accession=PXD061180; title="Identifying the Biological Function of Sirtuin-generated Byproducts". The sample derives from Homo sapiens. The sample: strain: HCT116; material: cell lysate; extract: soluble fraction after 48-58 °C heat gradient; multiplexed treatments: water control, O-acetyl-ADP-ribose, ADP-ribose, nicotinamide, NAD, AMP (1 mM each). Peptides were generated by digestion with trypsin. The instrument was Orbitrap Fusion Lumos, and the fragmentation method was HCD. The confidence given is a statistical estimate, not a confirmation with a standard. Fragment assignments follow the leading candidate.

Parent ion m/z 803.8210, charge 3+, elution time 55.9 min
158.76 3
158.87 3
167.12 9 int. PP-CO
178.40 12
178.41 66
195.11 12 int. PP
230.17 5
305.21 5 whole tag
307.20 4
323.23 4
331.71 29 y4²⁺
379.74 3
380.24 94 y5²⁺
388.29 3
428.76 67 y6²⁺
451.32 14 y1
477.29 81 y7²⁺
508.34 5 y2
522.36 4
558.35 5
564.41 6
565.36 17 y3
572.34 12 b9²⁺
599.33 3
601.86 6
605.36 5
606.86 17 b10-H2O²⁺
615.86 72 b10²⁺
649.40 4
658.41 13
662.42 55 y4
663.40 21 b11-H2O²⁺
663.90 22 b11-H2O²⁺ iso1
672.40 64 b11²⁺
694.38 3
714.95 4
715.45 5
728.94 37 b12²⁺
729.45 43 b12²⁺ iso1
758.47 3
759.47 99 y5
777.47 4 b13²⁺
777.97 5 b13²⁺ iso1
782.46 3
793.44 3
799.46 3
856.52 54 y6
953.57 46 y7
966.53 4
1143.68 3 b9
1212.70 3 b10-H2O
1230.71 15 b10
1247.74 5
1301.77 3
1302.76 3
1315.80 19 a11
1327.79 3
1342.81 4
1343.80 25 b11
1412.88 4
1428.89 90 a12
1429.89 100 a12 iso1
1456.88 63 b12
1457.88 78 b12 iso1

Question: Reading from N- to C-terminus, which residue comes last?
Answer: K, that is, lysine.

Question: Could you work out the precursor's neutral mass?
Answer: 2408.441 Da. Working: subtract the proton mass 1.00728 from the m/z, then multiply by 3.

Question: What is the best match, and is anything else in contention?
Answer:
#1 (+304.21)-VRPASTGGLSLLPPPPGGK(+304.21) 99%